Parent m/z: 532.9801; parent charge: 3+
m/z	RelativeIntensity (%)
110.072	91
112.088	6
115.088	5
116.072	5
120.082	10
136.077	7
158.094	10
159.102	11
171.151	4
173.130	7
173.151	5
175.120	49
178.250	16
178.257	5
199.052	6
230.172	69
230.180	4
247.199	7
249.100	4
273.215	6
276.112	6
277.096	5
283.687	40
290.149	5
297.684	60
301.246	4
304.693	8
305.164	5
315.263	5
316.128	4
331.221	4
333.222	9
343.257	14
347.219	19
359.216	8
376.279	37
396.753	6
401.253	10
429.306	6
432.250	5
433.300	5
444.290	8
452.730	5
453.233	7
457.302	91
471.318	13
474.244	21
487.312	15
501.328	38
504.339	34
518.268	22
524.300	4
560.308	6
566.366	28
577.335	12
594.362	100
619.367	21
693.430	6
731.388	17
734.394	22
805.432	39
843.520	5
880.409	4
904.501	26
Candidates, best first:
- (+229.16)-INHVVADDQK(+229.16) - 99%
Mods: a TMT 6/10/11-plex tag on the N-terminus and a TMT 6/10/11-plex tag on K10 | Elemental formula: C64[13C]8H119N17[15N]2O21 | Precursor mass error: +9.2 ppm | Cleavages seen: 9 of 9 | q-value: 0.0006 | Species: Desulfitobacterium hafniense | Measured neutral mass: 1595.918 Da | Stretches of unproven order: none
Peak assignments: y(1)+ (376.279), y(2)+ (504.339), y(3)+ (619.367), y(4)+ (734.394), y(5)+ (805.432), y(6)+ (904.501), b(1)+ (343.257), b(2)+ (457.302), b(3)+ (594.362), b(3)++ (297.684), b(4)+ (693.430), b(4)++ (347.219), b(5)++ (396.753), y(2)-NH3+ (487.312), b(3)-NH3+ (577.335), a(1)+ (315.263), a(2)+ (429.306), a(3)+ (566.366), imm H (110.072), cleaved tag (230.172)

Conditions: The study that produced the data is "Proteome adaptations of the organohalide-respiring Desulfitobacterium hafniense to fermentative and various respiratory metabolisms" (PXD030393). Sample: Desulfitobacterium hafniense DCB-2. Sample conditions: strain: DCB-2; material: cells; extract: OFF-Gel peptide fraction; fraction: 05. Enzyme: trypsin. Instrument: Orbitrap Fusion Lumos; fragmentation: HCD.